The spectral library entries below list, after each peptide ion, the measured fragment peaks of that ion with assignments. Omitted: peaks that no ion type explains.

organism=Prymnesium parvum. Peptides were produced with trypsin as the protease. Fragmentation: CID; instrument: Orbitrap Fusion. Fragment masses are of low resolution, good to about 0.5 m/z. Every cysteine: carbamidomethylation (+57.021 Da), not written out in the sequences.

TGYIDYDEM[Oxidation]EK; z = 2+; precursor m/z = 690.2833
322.15  48 b_3
407.24  14 a_4
417.23  3 b_4-H2O
423.26  5 y_3
435.22  17 b_4
436.14  4 b_4 isotope
532.29  6 b_5-H2O
550.27  19 b_5
551.22  4 b_5 isotope
552.27  9 y_4
553.30  3 y_4 isotope
611.20  13 y_9^2+
639.98  2 y_10^2+
649.23  4 y_5-H2O
667.37  28 y_5
668.52  3 y_5 isotope
681.30  16 precursor-H2O^2+
695.31  3 b_6-H2O
713.35  6 b_6
828.25  4 b_7
830.38  32 y_6
831.34  10 y_6 isotope
945.40  100 y_7
946.38  32 y_7 isotope
1058.48  52 y_8
1059.47  21 y_8 isotope
1104.43  2 b_9
1221.54  4 y_9
1222.54  2 y_9 isotope
1233.52  2 b_10
Confidence in the match: 0.99

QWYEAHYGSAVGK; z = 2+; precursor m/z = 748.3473
591.31  3 y_11^2+
681.49  2 y_7
739.83  100 precursor-H2O^2+
798.39  2 b_6-NH3
818.33  4 y_8
1181.56  3 y_11
1182.64  2 y_11 isotope
1275.57  2 b_11-NH3
Confidence in the match: 0.99

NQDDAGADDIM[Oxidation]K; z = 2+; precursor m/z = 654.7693
226.11  10 b_2-NH3
243.18  20 b_2
294.14  12 y_2
473.23  25 b_4
522.23  14 y_4
523.19  6 y_4 isotope
526.14  7 b_5-H2O
544.15  19 b_5
597.75  11 y_11^2+
619.37  6 y_5-H2O
637.33  100 y_5
638.17  31 y_5 isotope
646.02  63 precursor-H2O^2+
646.67  43 precursor-NH3^2+
765.30  50 y_7
766.17  10 y_7 isotope
787.37  7 b_8
836.53  31 y_8
951.43  18 y_9
1066.47  44 y_10
Confidence in the match: 0.99